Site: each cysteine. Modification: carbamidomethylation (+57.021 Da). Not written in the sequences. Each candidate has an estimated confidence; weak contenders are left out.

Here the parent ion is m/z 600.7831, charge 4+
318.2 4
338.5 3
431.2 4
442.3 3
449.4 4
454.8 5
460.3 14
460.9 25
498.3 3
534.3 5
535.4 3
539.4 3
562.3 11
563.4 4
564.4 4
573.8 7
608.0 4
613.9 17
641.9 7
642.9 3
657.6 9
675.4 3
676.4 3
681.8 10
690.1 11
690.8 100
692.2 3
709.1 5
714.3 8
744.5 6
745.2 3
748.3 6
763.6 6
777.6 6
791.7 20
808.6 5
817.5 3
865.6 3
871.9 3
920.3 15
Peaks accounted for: 449.4 [y4] | 676.4 [y6 +AR] | 777.6 [y7 +T] | 641.9 [y11(2+)] | 690.8 [y12(2+) +P] | 460.9 [y12(3+)] | 791.7 [y14(2+) +SD] | 920.3 [y16(2+) +PC] | 613.9 [y16(3+)] | 657.6 [y17(3+) +M] | 318.2 [b3 +IM(+15.99)G] | 562.3 [b5 +IM] | 681.8 [y12-18(2+) or y12-17(2+)] | 563.4 [b5 iso1]
Proposed peptide: IM(+15.99)GIMPCSDPPRHDTARTISE
Confidence in the match: 90%
Also possible: IMGIM(+15.99)PCSDPPRHDTARTISE 10%
Positional isomers that this scan does not fully resolve.
Share of listed intensity explained: 65%
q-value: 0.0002
From protein: Plasma membrane ATPase 1 (pma1, P09627)
Location: 524-544
Neutral mass: 2399.103 Da
Order not shown by the fragments: I1-G3, P6-C7, S8-D9, P11-D14, A16-R17, T18-E21

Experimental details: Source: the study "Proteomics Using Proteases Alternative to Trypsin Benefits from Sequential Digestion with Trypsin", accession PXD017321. The sample under study is from Schizosaccharomyces pombe OY26. Conditions of this sample: strain: oy26; material: whole cell lysate; extract: in-gel digest with GluC. Protease: Glu-C. For these measurements the instrument was LTQ Orbitrap Elite and fragmentation was done by CID. The fragment scans are low resolution (about ±0.5 m/z).